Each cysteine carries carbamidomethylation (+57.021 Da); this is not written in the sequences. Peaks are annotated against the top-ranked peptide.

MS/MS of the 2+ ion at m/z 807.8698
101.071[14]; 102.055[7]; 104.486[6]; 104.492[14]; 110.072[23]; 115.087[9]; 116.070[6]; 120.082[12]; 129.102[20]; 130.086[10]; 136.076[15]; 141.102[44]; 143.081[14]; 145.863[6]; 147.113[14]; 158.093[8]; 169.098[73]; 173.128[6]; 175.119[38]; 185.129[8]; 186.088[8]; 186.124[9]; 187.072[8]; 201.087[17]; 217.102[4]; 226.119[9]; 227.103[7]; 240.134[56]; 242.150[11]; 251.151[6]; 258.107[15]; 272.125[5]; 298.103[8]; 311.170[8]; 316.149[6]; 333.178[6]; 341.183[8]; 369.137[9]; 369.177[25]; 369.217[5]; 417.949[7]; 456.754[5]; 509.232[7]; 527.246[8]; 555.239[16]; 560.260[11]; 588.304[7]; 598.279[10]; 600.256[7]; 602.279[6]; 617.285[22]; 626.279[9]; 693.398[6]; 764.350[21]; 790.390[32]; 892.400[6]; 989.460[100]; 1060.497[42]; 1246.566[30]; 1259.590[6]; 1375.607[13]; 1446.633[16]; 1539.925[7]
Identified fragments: y1 at 175.119, y4 at 560.260, y5 at 617.285, y6 at 764.350, y7 at 892.400, y8 at 989.460, y9 at 1060.497, y11 at 1246.566, y12 at 1375.607, y13 at 1446.633, b2 at 169.098, b3 at 240.134, b4 at 369.177, b6 at 555.239, b7 at 626.279, y1-NH3 at 158.093, y5-NH3 at 600.256, a2 at 141.102, a4 at 341.183, a6 at 527.246, int. AA-CO at 115.087, int. AA at 143.081, int. EG at 187.072, int. AE at 201.087, int. PQ at 226.119, int. AEG at 258.107, int. AAE at 272.125, imm(Q) at 101.071, imm(E) at 102.055, imm(F) at 120.082
Shortlist:
* PAAEGEAPQFGPCQR: 0.99
Mods: only the fixed ones; Elemental formula: C68H103N21O23S; Mass error: -0.4 ppm; Bonds covered: 10 of 14; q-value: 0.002; Protein match: fumarylacetoacetase (fahA, A0ABR4RMW5); Residues: 192-206; Taxon: Bordetella bronchiseptica; Order not fixed by the main ion series: P1-A2, G5-E6, P12-Q14

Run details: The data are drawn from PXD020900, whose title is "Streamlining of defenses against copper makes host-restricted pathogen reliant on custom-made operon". The origin of the sample is Bordetella bronchiseptica. Proteins were proteolysed with trypsin. Acquired on Q Exactive.